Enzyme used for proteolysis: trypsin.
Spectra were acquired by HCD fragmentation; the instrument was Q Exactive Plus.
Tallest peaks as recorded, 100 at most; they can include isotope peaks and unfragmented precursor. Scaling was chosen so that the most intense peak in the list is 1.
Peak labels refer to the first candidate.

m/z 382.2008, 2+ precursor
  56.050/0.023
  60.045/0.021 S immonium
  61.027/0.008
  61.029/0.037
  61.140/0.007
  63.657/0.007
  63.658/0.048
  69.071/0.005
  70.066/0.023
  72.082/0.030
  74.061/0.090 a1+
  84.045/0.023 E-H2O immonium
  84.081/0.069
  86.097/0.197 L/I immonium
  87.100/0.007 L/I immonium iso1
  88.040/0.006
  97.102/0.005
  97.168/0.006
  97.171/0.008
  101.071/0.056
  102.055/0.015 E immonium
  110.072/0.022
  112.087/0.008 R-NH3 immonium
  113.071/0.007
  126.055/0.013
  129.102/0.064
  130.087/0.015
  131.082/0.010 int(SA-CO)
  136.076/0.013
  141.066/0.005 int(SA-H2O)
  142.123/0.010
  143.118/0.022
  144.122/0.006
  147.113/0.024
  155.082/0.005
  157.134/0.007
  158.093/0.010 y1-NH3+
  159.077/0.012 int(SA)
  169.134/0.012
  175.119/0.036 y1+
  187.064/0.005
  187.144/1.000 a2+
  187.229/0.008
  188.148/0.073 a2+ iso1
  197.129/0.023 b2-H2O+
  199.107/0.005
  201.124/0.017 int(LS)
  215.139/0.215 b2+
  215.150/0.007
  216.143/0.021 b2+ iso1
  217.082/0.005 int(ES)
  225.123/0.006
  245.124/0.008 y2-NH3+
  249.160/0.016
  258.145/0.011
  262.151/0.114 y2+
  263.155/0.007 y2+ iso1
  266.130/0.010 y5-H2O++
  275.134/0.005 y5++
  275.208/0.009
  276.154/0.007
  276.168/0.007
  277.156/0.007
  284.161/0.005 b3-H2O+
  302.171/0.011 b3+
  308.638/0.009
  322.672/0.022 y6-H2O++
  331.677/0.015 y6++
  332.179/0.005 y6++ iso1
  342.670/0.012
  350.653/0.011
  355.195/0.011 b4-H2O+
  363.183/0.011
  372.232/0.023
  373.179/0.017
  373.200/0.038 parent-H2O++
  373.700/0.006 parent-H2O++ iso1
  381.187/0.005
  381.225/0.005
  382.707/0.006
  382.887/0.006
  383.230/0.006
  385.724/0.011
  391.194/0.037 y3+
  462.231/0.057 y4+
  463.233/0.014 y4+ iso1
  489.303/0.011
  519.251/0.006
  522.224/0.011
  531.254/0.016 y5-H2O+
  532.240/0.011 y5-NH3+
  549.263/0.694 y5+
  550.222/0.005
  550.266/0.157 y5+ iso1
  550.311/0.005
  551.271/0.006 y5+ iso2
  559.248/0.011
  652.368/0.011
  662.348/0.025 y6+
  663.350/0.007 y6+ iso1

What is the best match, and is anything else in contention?
* TLSAESR	0.99

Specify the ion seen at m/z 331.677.
Ion y6++ is the peak at m/z 331.677: the last 6 residues (LSAESR), charge 2+.

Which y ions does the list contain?
y1, y2, y3, y4, y5 and y6.